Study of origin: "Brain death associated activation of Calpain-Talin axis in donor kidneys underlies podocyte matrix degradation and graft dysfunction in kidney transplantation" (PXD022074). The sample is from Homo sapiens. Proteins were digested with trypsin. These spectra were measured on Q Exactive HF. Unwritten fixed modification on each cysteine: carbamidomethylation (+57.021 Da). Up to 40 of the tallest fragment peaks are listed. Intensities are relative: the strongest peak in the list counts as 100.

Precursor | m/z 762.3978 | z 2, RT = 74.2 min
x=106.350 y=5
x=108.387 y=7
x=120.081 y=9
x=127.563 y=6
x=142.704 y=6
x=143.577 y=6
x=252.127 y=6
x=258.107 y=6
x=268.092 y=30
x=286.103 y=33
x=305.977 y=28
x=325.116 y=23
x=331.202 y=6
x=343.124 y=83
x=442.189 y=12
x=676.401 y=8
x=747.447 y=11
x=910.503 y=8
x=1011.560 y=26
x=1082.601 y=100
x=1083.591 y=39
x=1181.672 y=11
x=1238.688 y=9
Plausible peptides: {"(ac)-NEGVATYAAAVLFR": 0.80}
Precursor neutral mass: 1522.781 Da
Annotated peaks: 120.081 immonium F | 258.107 a2 | 268.092 b2-H2O | 286.103 b2 | 325.116 b3-H2O | 343.124 b3 | 442.189 b4 | 676.401 y6 | 747.447 y7 | 910.503 y8 | 1011.560 y9 | 1082.601 y10 | 1181.672 y11 | 1238.688 y12